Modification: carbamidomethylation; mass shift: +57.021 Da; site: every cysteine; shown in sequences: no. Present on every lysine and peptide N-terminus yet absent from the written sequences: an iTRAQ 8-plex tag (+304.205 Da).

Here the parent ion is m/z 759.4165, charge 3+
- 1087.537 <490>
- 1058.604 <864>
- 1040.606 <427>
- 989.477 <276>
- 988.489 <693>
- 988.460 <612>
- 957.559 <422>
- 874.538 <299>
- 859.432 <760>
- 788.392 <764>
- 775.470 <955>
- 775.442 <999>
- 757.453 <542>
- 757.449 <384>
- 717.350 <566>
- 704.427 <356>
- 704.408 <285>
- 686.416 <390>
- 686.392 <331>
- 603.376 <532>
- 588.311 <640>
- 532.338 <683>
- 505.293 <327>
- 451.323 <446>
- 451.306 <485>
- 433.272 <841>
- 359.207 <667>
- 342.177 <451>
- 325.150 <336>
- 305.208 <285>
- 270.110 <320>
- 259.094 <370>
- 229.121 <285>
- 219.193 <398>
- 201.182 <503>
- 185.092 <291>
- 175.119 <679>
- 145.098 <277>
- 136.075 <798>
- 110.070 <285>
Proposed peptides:
- QVATAVTTLVEAAETQPSR, firm
Molecular formula: C90[13C]7H166N27[15N]O34; Theoretical neutral mass: 2275.2326 Da; Precursor mass error: -2.2 ppm; Share of listed intensity explained: 57%; Protein match: Epiplakin 1 (EPPK1, A0ABI7VST6); Observed mass: 2275.228 Da; Stretches of unproven order: T7-L9, T15-Q16, P17-S18
Matched peaks: 175.119 = y1, 359.207 = y3, 588.311 = y5, 717.350 = y6, 788.392 = y7, 859.432 = y8, 988.460 = y9, 1087.537 = y10, 433.272 = b1, 532.338 = b2, 603.376 = b3, 704.427 = b4, 775.470 = b5, 874.538 = b6, 342.177 = y3-NH3, 686.416 = b4-H2O, 757.449 = b5-H2O, 957.559 = b7-H2O, 1058.604 = b8-H2O, 185.092 = int. PS

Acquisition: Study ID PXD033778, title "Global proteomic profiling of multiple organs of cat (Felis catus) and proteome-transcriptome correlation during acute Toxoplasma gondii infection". Source organism: Felis catus. Recorded for this sample: time: 7 days post-infection. Protease used: trypsin. Recorded on TripleTOF 5600.